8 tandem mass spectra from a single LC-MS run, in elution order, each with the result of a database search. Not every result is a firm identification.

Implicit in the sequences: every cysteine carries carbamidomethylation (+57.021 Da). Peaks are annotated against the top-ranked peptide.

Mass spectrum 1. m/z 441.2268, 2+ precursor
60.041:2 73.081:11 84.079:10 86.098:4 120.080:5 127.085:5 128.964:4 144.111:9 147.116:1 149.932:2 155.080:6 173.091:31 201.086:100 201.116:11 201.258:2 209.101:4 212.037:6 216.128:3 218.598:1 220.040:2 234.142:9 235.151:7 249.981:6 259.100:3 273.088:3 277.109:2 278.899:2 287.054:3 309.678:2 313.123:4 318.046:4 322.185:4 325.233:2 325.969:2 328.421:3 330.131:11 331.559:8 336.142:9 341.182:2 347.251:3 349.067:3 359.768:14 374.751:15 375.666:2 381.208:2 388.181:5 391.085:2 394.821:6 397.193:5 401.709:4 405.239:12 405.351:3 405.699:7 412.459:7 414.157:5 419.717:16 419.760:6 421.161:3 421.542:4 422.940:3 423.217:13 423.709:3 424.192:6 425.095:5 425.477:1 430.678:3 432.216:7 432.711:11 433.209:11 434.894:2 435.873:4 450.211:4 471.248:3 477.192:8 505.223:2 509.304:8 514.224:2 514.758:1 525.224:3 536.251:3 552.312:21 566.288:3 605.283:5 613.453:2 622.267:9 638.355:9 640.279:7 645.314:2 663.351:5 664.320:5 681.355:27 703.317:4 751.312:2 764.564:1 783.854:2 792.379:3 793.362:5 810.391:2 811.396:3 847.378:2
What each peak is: [(405.24, "y3"), (552.31, "y4"), (681.36, "y5"), (341.18, "y5++"), (810.39, "y6"), (405.70, "y6++"), (201.09, "b2"), (330.13, "b3"), (477.19, "b4"), (605.28, "b5"), (663.35, "y5-H2O"), (664.32, "y5-NH3"), (792.38, "y6-H2O"), (793.36, "y6-NH3"), (397.19, "y6-NH3++"), (173.09, "a2"), (432.22, "p-H2O++"), (432.71, "p-NH3++"), (84.08, "imm. K-NH3"), (120.08, "imm. F"), (433.21, "p-NH3++ isotope")]
Likeliest peptide: AEEFKSK(carb)
Chance of being right: 65%
Alternative assignments: AEEFK(carb)SK, probability 20%
Protein: Glutaredoxin-dependent peroxiredoxin (L484_001936, W9SEV0)
Precursor neutral mass: 880.439 Da

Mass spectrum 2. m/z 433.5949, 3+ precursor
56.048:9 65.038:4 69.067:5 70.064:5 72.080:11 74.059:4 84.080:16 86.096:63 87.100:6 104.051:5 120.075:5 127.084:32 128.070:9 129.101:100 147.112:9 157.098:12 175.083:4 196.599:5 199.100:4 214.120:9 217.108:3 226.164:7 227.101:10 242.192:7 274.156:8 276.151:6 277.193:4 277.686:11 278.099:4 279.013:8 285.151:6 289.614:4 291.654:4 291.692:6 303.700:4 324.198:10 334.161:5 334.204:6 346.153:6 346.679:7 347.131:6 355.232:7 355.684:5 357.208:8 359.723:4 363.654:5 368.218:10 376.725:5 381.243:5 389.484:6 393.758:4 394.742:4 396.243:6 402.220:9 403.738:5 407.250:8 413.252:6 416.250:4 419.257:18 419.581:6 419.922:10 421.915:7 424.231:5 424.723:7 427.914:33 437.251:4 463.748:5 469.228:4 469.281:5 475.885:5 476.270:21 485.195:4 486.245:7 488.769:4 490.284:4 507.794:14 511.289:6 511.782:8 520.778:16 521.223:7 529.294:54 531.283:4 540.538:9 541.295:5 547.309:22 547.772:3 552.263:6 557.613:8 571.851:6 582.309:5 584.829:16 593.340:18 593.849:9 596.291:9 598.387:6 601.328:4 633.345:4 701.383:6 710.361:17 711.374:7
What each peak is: no ion series assigned
Likeliest peptide: no peptide assigned
Precursor neutral mass: 1297.763 Da

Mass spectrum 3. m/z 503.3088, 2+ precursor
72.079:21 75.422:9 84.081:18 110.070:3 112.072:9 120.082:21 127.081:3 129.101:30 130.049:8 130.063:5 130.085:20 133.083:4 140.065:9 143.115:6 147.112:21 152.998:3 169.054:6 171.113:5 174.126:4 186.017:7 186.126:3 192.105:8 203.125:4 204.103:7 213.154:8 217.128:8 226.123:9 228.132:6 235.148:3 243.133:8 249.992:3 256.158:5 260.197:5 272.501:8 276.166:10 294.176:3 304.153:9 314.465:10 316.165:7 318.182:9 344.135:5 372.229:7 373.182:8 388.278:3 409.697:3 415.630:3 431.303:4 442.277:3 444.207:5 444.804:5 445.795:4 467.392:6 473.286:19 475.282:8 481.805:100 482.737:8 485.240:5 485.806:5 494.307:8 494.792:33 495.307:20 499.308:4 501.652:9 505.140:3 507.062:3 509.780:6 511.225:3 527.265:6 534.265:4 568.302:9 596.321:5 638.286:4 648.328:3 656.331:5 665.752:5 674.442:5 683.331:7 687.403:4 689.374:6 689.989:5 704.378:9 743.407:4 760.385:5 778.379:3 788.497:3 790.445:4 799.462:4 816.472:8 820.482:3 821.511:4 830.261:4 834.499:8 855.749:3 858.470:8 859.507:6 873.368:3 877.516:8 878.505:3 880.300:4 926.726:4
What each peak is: [(147.11, "y1"), (260.20, "y2"), (431.30, "y3"), (820.48, "y6"), (877.52, "y7"), (186.13, "b2"), (859.51, "b7"), (130.09, "y1-NH3"), (316.17, "b3-NH3"), (494.31, "p-H2O++"), (494.79, "p-NH3++"), (84.08, "imm. K-NH3"), (120.08, "imm. F")]
Likeliest peptide: KGFLEK(carb)IK
Chance of being right: 55%
Alternative assignments: none close
Precursor neutral mass: 1004.603 Da

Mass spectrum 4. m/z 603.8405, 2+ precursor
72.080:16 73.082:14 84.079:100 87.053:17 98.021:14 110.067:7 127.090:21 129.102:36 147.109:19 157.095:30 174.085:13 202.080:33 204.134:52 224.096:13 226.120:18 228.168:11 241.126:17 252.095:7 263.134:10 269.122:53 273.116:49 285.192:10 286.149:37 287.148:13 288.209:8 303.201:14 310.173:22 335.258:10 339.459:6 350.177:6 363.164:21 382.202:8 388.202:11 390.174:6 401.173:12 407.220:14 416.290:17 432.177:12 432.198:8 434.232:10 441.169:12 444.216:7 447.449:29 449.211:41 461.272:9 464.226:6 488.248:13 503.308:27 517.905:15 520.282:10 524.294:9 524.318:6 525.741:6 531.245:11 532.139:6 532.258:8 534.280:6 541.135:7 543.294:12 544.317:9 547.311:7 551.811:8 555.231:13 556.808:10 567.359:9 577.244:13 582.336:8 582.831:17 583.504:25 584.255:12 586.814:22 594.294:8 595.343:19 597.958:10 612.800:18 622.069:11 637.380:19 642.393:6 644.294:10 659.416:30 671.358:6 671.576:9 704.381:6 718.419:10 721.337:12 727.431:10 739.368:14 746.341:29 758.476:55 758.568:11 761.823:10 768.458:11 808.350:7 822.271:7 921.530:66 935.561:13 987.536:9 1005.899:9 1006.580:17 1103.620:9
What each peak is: [(204.13, "y2"), (303.20, "y3"), (416.29, "y4"), (659.42, "y7"), (758.48, "y8"), (921.53, "y9"), (461.27, "y9++"), (286.15, "b2"), (449.21, "b3"), (704.38, "b6"), (129.10, "y1-H2O"), (285.19, "y3-H2O"), (642.39, "y7-NH3"), (269.12, "b2-NH3"), (595.34, "p-NH3++"), (72.08, "imm. V"), (84.08, "imm. K-NH3")]
Likeliest peptide: NK(carb)YVGVSLVGK
Chance of being right: 85%
Alternative assignments: none close
Elemental formula: C54H91N15O16
Intensity explained: 35%
Precursor neutral mass: 1205.666 Da

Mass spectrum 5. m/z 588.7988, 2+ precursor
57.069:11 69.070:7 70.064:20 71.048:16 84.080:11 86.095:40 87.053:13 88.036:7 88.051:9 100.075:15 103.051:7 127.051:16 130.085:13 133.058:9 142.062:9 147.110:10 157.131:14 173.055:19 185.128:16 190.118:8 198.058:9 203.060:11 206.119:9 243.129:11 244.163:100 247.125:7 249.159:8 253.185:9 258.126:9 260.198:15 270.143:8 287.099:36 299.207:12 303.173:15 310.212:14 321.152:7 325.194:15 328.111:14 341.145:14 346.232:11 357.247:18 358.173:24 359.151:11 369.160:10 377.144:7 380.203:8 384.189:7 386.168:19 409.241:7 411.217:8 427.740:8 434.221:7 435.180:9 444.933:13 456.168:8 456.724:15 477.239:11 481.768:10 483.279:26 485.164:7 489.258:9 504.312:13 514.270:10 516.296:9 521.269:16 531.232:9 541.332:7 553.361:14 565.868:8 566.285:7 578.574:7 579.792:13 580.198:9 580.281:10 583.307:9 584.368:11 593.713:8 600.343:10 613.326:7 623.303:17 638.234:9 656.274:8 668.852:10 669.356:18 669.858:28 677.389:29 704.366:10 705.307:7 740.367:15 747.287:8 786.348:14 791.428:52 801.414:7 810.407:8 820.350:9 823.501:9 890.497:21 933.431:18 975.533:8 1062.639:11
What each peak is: [(244.16, "y2"), (357.25, "y3"), (504.31, "y4"), (791.43, "y7"), (890.50, "y8"), (173.06, "b2"), (287.10, "b3"), (386.17, "b4"), (820.35, "b8"), (933.43, "b9"), (130.09, "y1-NH3"), (358.17, "a4"), (579.79, "p-H2O++"), (580.28, "p-NH3++"), (70.06, "imm. P"), (84.08, "imm. K-NH3"), (86.10, "imm. L/I")]
Likeliest peptide: N(deam)GNVDTAFIPK
Chance of being right: 95%
Alternative assignments: none close
Elemental formula: C52H81N13O18
Intensity explained: 33%
Protein: Biotin carboxylase (L484_008219, W9RVM8)
Precursor neutral mass: 1175.583 Da

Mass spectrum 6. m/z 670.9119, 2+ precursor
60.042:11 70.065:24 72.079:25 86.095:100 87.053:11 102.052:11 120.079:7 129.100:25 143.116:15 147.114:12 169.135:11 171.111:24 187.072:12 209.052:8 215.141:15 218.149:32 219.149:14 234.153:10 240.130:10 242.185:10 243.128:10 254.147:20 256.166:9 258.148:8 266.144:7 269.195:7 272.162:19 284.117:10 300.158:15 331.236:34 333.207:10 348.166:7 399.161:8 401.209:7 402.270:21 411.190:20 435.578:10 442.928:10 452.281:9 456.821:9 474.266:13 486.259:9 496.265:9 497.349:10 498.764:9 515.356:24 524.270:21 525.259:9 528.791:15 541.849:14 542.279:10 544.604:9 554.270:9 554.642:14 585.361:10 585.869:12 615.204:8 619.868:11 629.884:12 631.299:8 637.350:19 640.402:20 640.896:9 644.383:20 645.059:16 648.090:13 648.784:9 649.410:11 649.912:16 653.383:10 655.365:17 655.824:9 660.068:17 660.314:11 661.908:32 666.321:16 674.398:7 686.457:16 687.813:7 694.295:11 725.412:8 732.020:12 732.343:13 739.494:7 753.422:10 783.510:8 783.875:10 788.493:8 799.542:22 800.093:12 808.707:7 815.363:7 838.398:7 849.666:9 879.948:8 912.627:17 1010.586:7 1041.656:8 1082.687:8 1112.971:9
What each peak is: [(147.11, "y1"), (218.15, "y2"), (331.24, "y3"), (402.27, "y4"), (515.36, "y5"), (686.46, "y6"), (799.54, "y7"), (912.63, "y8"), (456.82, "y8++"), (1041.66, "y9"), (187.07, "b2"), (300.16, "b3"), (542.28, "b5"), (655.37, "b6"), (1010.59, "b9"), (411.19, "b4-H2O"), (524.27, "b5-H2O"), (637.35, "b6-H2O"), (272.16, "a3"), (661.91, "p-H2O++"), (256.17, "internal AIA"), (86.10, "imm. L/I")]
Likeliest peptide: EGLELLK(carb)IAIAK
Chance of being right: 90%
Alternative assignments: none close
Elemental formula: C61H109N15O18
Intensity explained: 35%
Protein: phosphopyruvate hydratase (L484_003561, W9RDF9)
Precursor neutral mass: 1339.809 Da

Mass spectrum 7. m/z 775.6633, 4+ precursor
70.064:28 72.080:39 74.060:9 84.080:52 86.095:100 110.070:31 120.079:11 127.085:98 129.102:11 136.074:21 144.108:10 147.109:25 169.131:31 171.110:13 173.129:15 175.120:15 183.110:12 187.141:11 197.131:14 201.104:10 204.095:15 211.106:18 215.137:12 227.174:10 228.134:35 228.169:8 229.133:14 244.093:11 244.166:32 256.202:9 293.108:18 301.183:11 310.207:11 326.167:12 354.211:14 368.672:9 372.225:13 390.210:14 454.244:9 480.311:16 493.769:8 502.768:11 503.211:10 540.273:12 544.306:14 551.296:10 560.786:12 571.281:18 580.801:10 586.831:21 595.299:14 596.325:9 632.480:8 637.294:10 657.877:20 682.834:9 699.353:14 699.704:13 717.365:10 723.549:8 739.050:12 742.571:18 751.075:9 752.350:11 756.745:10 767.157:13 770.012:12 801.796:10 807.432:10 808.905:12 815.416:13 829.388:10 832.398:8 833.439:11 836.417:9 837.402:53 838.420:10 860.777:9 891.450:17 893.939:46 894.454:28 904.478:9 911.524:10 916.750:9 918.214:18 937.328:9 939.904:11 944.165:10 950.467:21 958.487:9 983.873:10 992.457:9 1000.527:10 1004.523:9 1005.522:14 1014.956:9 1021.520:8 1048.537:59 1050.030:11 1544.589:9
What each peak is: [(74.06, "y1++"), (244.17, "y2"), (1021.52, "y9"), (752.35, "y13++"), (808.91, "y14++"), (837.40, "y15++"), (893.94, "y16++"), (1048.54, "y19++"), (228.13, "b2"), (833.44, "b7"), (1004.52, "b8"), (502.77, "b8++"), (551.30, "b9++"), (129.10, "y1-H2O"), (571.28, "y10-NH3++"), (211.11, "b2-NH3"), (503.21, "b4-NH3"), (815.42, "b7-H2O"), (493.77, "b8-H2O++"), (354.21, "internal TVK(carb)-H2O"), (372.23, "internal TVK(carb)"), (70.06, "imm. P"), (72.08, "imm. V"), (84.08, "imm. K-NH3"), (86.10, "imm. L/I"), (110.07, "imm. H"), (136.07, "imm. Y")]
Likeliest peptide: LNYELTVK(carb)PVILGLETDHSVVAEYEPK
Chance of being right: 40%
Alternative assignments: none close
Precursor neutral mass: 3098.624 Da

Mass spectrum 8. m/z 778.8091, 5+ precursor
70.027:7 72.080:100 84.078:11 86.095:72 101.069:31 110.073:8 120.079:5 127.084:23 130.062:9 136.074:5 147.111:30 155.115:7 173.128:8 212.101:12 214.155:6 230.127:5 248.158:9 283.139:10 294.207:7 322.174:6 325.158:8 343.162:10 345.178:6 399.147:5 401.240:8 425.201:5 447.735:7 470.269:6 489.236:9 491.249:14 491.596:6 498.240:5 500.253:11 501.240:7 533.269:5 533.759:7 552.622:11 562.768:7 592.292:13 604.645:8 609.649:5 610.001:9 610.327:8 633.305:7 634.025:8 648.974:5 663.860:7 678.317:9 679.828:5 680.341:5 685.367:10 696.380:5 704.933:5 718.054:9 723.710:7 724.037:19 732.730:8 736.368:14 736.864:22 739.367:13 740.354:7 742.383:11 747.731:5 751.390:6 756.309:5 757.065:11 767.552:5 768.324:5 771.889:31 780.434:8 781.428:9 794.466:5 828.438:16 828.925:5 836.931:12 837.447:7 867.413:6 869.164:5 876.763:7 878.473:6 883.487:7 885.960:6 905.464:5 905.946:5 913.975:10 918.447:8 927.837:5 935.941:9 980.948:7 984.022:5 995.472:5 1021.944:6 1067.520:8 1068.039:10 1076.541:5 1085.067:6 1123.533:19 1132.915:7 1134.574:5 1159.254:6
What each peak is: [(147.11, "y1"), (248.16, "y2"), (491.25, "y4"), (592.29, "y5"), (739.37, "y6"), (867.41, "y7"), (995.47, "y8"), (498.24, "y8++"), (533.76, "y9++"), (1123.53, "y10"), (501.24, "b9++"), (736.37, "b14++"), (771.89, "b15++"), (828.44, "b16++"), (552.62, "b16+++"), (913.98, "b17++"), (609.65, "b17+++"), (685.37, "b19+++"), (1085.07, "b20++"), (723.71, "b20+++"), (1134.57, "b21++"), (425.20, "y7-H2O++"), (489.24, "y8-H2O++"), (905.46, "b17-NH3++"), (1076.54, "b20-NH3++"), (343.16, "internal DLN"), (345.18, "internal STVG"), (401.24, "internal VIST"), (470.27, "internal NAIK(carb)"), (72.08, "imm. V"), (86.10, "imm. L/I"), (101.07, "imm. Q"), (110.07, "imm. H"), (120.08, "imm. F"), (736.86, "b14++ isotope")]
Likeliest peptide: LVHGDLNDHGSLVNAIK(carb)QVDVVISTVGAQQFTDQTK
Chance of being right: 40%
Alternative assignments: none close
Precursor neutral mass: 3889.009 Da

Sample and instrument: The sample was taken from Morus alba. Conditions of this sample: material: suspension culture cells; extract: total protein, phenol extraction, tryptic digest. Proteins were proteolysed with trypsin. Setup: 6550 iFunnel Q-TOF LC/MS, CID.